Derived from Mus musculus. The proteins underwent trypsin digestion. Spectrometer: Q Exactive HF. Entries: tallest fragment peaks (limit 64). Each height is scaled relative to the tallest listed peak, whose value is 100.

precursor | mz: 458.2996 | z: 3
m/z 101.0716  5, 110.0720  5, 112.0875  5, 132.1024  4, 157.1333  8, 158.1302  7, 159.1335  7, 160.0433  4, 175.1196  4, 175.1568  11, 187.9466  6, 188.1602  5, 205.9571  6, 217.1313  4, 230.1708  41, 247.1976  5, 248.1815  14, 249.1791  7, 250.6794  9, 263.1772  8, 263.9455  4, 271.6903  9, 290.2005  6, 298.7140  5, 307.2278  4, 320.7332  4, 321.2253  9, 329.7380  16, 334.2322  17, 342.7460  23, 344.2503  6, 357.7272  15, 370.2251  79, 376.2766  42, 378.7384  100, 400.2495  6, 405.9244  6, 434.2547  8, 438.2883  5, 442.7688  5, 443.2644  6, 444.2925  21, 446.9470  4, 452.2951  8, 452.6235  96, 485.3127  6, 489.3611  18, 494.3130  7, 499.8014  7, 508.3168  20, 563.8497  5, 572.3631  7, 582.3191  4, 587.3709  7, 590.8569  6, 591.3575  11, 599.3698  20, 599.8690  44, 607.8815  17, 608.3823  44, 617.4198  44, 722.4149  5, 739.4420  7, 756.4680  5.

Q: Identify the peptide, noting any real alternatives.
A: [TMT6plex]-RRVDQLK[TMT6plex] (almost certain, 99%)

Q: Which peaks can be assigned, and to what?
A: Imm-Q = 101.07, Imm-R-NH3 = 112.09, cleaved tag = 230.17, b2-NH3(2+) = 263.18, b2(2+) = 271.69, b3(2+) = 321.23, b4-NH3(2+) = 370.23, y1 = 376.28, b4(2+) = 378.74, b5-NH3(2+) = 434.25, b5(2+) = 442.77, precursor-H2O(3+) = 452.30, precursor-NH3(3+) = 452.62, y2 = 489.36, y6(2+) = 494.31, y3 = 617.42, b4-NH3 = 739.44, b4 = 756.47

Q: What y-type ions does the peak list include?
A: y1, y2, y3 and y6.